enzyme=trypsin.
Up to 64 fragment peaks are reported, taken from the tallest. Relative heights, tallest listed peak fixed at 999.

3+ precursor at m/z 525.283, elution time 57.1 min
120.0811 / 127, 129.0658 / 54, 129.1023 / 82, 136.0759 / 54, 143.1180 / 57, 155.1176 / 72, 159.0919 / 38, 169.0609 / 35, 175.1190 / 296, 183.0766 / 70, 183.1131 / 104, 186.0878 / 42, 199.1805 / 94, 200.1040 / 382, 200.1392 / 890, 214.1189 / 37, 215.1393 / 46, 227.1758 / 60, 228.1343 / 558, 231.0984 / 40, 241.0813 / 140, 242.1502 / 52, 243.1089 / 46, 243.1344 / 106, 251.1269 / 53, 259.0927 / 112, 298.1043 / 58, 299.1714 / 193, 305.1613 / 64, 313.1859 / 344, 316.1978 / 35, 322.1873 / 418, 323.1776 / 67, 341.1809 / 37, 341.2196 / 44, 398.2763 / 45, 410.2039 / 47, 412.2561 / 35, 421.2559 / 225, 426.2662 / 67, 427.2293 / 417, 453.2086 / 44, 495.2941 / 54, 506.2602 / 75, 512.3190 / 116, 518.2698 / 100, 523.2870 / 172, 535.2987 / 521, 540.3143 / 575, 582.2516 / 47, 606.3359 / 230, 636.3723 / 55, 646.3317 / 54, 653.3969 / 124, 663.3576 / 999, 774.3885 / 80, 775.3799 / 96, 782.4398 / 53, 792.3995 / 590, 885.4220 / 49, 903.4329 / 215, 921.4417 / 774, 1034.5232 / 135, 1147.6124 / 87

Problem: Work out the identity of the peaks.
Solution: 120.0811 is F immonium | 129.0658 is internal-GA | 175.1190 is y1 | 186.0878 is internal-AN | 199.1805 is internal-LI-CO | 200.1040 is internal-AQ | 200.1392 is a2 | 214.1189 is internal-NV | 215.1393 is internal-IE-CO | 227.1758 is internal-LI | 228.1343 is b2 | 231.0984 is internal-EE-CO | 241.0813 is internal-EE-H2O | 242.1502 is internal-QL | 243.1089 is internal-GAN | 243.1344 is internal-IE | 259.0927 is internal-EE | 299.1714 is b3 | 305.1613 is y2-NH3 | 313.1859 is internal-IAQ | 322.1873 is y2 | 410.2039 is b4-NH3 | 421.2559 is y3 | 427.2293 is b4 | 512.3190 is a5 | 518.2698 is y4-NH3 | 523.2870 is b5-NH3 | 535.2987 is y4 | 540.3143 is b5 | 606.3359 is y5 | 636.3723 is b6-NH3 | 646.3317 is y6-NH3 | 653.3969 is b6 | 663.3576 is y6 | 774.3885 is y7-H2O | 775.3799 is y7-NH3 | 782.4398 is b7 | 792.3995 is y7 | 903.4329 is y8-H2O | 921.4417 is y8 | 1034.5232 is y9 | 1147.6124 is y10

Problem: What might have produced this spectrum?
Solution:
1. NIAQLIEEGANVFR (prob. 99%)

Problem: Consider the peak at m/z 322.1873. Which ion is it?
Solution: Assignment for m/z 322.1873: y2, i.e. the last 2 residues (FR), charge 1+.

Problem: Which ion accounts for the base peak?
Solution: Assignment for m/z 663.3576: y6, i.e. the last 6 residues (GANVFR), charge 1+.